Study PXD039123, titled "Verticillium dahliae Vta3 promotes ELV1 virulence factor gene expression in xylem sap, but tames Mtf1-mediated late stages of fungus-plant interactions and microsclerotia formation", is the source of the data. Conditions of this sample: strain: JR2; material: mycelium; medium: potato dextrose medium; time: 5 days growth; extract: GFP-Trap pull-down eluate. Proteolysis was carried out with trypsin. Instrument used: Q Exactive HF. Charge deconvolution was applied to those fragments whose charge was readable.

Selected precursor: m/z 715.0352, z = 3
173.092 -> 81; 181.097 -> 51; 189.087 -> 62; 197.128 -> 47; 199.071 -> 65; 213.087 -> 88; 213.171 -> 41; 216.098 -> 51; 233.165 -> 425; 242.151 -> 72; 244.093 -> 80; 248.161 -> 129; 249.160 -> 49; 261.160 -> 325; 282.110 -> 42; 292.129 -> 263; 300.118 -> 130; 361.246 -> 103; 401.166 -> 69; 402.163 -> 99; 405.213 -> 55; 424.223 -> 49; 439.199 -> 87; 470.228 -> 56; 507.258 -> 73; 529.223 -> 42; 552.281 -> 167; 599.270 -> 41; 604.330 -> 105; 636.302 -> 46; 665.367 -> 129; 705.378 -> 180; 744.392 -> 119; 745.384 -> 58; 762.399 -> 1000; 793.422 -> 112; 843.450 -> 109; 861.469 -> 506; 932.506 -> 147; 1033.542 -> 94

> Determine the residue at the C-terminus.
Lysine, symbol K.

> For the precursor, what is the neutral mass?
In daltons, 2142.084, from (m/z − 1.00728) × 3.

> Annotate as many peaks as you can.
{"248.161": "y2", "361.246": "y3", "604.330": "y5", "705.378": "y6", "762.399": "y7", "861.469": "y8", "932.506": "y9", "261.160": "b2", "424.223": "b3", "552.281": "b4", "665.367": "b5", "793.422": "b6", "744.392": "y7-H2O", "843.450": "y8-H2O", "233.165": "a2", "173.092": "int. TA", "189.087": "int. TS", "216.098": "int. TN", "242.151": "int. QL", "244.093": "int. NE", "292.129": "int. YQ", "402.163": "int. GTNE", "405.213": "int. YQL", "439.199": "int. FYQ"}

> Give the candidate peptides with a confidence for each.
LFYQLQTSETAVGTNELTK
Certainty: 99%

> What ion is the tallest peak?
Assignment for m/z 762.399: y7, i.e. the last 7 residues (GTNELTK), charge 1+.

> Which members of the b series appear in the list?
b2, b3, b4, b5 and b6.

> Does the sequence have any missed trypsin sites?
Missed sites: 0.